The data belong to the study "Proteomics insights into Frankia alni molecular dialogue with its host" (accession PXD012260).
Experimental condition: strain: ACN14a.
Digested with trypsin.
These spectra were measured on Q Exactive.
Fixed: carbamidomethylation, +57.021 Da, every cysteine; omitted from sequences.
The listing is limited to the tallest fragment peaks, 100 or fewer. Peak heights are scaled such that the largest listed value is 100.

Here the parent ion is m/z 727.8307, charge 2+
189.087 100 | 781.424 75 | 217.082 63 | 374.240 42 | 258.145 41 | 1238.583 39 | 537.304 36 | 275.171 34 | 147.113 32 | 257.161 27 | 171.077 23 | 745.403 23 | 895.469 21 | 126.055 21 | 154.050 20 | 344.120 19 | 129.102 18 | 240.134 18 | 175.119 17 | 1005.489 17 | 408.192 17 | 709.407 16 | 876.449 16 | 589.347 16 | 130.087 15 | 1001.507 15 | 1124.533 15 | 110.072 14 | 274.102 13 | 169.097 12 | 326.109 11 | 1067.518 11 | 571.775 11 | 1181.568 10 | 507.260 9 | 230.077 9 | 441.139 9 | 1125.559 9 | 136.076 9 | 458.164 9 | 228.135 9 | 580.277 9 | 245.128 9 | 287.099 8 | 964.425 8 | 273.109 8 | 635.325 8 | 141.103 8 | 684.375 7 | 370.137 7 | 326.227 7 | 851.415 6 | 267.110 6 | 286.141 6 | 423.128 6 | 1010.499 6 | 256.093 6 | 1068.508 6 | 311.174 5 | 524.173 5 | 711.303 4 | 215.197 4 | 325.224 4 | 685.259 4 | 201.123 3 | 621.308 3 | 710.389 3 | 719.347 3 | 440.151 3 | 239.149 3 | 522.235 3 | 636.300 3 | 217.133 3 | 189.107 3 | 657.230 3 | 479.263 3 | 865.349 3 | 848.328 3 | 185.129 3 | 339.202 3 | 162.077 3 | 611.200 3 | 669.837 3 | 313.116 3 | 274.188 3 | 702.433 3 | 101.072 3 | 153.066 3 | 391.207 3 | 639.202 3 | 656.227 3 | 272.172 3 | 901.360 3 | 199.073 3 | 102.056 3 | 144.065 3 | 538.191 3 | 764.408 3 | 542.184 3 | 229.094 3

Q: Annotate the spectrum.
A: 147.11 y1+ +K, 275.17 y2+ +Q, 374.24 y3+ +V, 537.30 y4+ +Y, 684.38 y5+ +F, 781.42 y6+ +P, 895.47 y7+ +N, 1010.50 y8+ +D, 1067.52 y9+ +G, 1124.53 y10+ +G, 1181.57 y11+ +G, 1238.58 y12+ +G, 217.08 b2+ +SE, 274.10 b3+ +G, 129.10 y1-H2O+, 130.09 y1-NH3+, 257.16 y2-H2O+, 258.15 y2-NH3+, 199.07 b2-H2O+, 256.09 b3-H2O+, 313.12 b4-H2O+, 370.14 b5-H2O+, 542.18 b7-H2O+, 656.23 b8-H2O+, 189.09 a2+, 217.13 int(PF-CO), 228.14 int(VQ), 229.09 int(GGGG), 230.08 int(DN), 245.13 int(PF), 287.10 int(GDN), 344.12 int(GGDN), 408.19 int(PFY), 507.26 int(PFYV), 522.24 int(NPFY), 101.07 Imm-Q, 102.06 Imm-E, 136.08 Imm-Y

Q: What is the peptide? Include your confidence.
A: {"SEGGGGDNPFYVQK": "99%"}
Likely interfering peptide: LAEHEMPGLMATR (2+), giving 175.12 y1+, 185.13 b2+, 580.28 b5+, 745.40 y7+, 876.45 y8+, 1005.49 y9+